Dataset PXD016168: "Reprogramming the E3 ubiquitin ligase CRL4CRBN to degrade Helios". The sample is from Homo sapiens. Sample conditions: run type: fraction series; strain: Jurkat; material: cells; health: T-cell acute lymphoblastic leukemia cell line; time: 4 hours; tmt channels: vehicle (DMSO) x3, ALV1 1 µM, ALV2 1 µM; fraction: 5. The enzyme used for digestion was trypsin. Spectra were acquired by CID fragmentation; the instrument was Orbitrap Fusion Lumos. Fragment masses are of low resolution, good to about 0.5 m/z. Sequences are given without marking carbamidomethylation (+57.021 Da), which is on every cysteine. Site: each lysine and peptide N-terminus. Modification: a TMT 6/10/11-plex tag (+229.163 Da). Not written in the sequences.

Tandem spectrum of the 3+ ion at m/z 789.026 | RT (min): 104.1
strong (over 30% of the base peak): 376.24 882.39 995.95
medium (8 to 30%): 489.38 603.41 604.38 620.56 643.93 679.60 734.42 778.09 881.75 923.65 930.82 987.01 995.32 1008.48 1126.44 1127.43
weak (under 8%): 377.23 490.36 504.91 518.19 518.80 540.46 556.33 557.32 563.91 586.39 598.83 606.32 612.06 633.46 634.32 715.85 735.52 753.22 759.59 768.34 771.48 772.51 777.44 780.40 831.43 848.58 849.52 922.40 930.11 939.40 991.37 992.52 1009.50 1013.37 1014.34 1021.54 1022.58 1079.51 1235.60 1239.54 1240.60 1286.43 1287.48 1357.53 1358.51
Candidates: {"NFDSCCICACNMNIK": "secure, 99%"}
Chemical formula: C90[13C]8H159N25[15N]2O30S5 | Theoretical neutral mass: 2364.0559 Da | Bond coverage: 10 of 14 | Source protein: Mediator of RNA polymerase II transcription subunit 13-like (MED13L, Q71F56) | Species: Homo sapiens
Interpreted peaks: 376.24 is y1; 377.23 is y1 isotope; 489.38 is y2; 490.36 is y2 isotope; 540.46 is y7++; 563.91 is b7++; 586.39 is y3-NH3; 603.41 is y3; 604.38 is y3 isotope; 606.32 is b3; 620.56 is y8++; 643.93 is b8++; 679.60 is b9++; 734.42 is y4; 735.52 is y4 isotope; 831.43 is y5-NH3; 848.58 is y5; 881.75 is b12++; 995.32 is b6-H2O or b14++; 1008.48 is y6; 1009.50 is y6 isotope; 1013.37 is b6; 1014.34 is b6 isotope; 1079.51 is y7; 1126.44 is b7; 1127.43 is b7 isotope; 1239.54 is y8; 1240.60 is y8 isotope; 1286.43 is b8; 1287.48 is b8 isotope; 1357.53 is b9